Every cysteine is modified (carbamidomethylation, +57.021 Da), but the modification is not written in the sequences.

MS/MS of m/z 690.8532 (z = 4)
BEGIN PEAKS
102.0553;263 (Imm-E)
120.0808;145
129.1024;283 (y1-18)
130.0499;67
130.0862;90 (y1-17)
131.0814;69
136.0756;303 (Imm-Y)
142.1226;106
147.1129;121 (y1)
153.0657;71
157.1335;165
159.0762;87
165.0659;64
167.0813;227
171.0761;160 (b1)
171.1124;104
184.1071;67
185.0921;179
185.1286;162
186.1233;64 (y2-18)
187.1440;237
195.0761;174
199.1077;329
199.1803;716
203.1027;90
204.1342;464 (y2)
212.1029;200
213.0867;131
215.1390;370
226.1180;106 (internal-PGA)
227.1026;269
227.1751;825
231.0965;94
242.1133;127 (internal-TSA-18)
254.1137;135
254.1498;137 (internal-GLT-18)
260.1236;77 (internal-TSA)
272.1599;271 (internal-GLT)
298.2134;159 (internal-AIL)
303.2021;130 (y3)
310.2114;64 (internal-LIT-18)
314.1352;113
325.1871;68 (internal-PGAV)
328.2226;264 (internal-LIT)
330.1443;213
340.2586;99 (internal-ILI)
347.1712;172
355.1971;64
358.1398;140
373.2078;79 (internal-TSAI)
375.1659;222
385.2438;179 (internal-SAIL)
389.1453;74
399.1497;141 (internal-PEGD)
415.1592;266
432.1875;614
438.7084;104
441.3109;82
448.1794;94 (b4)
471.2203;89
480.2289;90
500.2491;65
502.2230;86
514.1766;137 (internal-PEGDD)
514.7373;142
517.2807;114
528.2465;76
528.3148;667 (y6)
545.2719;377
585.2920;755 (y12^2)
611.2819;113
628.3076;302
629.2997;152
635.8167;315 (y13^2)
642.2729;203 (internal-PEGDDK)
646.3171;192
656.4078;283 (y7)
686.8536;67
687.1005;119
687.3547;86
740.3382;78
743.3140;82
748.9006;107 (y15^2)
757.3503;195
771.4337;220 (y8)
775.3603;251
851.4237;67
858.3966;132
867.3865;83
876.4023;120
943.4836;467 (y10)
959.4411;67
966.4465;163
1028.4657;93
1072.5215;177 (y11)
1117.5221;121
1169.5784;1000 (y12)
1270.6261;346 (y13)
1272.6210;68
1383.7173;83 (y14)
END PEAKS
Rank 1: [+42.0106]-QGYGLTETTSAILITPEGDDKPGAVGK
Match probability: 85%
Chemical formula: C120H194N30O44
Calculated monoisotopic mass: 2759.3865 Da
Error: -1.0 ppm
Explained intensity: 44%
Backbone bonds with an ion: 14 of 26
Measured neutral mass: 2759.384 Da

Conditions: Digested with trypsin. Tandem mass spectra were obtained on Q Exactive by means of HCD fragmentation.